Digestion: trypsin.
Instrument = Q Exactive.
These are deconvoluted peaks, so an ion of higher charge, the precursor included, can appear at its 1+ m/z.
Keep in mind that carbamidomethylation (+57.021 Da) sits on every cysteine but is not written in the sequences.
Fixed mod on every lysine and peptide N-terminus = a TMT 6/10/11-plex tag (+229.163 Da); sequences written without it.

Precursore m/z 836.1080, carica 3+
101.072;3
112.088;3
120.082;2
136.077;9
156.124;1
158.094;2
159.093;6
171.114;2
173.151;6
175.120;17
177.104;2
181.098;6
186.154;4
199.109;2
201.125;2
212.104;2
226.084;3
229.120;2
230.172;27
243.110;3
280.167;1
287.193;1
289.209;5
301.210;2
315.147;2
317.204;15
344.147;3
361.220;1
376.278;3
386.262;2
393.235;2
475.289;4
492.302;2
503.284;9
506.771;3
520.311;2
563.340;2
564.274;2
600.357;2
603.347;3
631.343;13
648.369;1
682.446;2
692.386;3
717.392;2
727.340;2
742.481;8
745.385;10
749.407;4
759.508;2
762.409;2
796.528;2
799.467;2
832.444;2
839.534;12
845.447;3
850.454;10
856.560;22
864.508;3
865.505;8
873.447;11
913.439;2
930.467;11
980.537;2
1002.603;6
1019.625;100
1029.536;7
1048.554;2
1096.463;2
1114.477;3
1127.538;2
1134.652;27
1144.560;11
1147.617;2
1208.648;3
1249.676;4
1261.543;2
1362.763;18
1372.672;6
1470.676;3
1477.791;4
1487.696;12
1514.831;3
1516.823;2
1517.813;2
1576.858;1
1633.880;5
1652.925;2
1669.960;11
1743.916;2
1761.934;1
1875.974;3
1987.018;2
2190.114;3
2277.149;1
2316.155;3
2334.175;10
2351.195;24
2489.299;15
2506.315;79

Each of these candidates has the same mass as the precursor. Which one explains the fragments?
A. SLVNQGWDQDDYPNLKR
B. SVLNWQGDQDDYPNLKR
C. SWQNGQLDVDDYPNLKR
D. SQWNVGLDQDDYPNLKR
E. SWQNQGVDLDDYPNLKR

Option E: SWQNQGVDLDDYPNLKR. The counts of b and y ions that match are 10 for A, 10 for B, 17 for C, 14 for D and 23 for E.

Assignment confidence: secure, 99%
Matched peaks: imm Q 101.072, imm R-NH3 112.088, imm Y 136.077, y1-NH3+ 158.094, imm W 159.093, y1+ 175.120, DL-CO internal 201.125, PN internal 212.104, DL internal 229.120, whole tag 230.172, QN internal 243.110, a1+ 289.209, WQ internal 315.147, b1+ 317.204, DLD internal 344.147, a2+ 475.289, b2+ 503.284, a3+ 603.347, b3+ 631.343, PNLK internal 682.446, a4+ 717.392, y4-NH3+ 742.481, b4+ 745.385, y4+ 759.508, y5-NH3+ 839.534, a5+ 845.447, y5+ 856.560, b5+ 873.447, b6-NH3+ 913.439, b6+ 930.467, y6-NH3+ 1002.603, y6+ 1019.625, b7+ 1029.536, b8-NH3+ 1127.538, y7+ 1134.652, b8+ 1144.560, y8+ 1249.676, y9+ 1362.763, b10+ 1372.672, b11-NH3+ 1470.676, y10+ 1477.791, b11+ 1487.696, y11+ 1576.858, y12+ 1633.880, y13-H2O+ 1743.916, y13+ 1761.934, y14+ 1875.974, y15-NH3+ 1987.018, y16+ 2190.114, precursor+ 2506.315